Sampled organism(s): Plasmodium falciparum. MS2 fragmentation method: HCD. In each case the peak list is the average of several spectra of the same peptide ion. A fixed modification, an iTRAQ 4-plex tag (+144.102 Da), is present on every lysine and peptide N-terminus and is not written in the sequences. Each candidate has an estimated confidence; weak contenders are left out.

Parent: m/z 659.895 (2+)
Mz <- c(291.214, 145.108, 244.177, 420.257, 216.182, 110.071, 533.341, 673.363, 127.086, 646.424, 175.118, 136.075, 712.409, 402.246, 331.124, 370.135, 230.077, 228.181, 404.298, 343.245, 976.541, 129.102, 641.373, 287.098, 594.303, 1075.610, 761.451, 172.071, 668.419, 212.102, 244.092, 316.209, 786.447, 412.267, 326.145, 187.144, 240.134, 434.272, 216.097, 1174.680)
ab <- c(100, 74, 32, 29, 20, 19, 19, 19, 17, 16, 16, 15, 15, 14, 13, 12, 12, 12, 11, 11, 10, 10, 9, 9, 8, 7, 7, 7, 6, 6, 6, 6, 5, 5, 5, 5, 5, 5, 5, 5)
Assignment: VVSQDLLEK (99%)
Modifications: only the fixed ones | Calculated mass: 1317.7748 Da | Intensity explained: 65%
What each peak is: y1+ 291.21 | y2+ 420.26 | y3+ 533.34 | y4+ 646.42 | y5+ 761.45 | y7+ 976.54 | y8+ 1075.61 | b1+ 244.18 | b2+ 343.25 | b5+ 673.36 | b6+ 786.45 | y2-H2O+ 402.25 | b3-H2O+ 412.27 | a1+ 216.18 | internal SQ 216.10 | internal QD 244.09 | internal SQD 331.12 | intact tag 145.11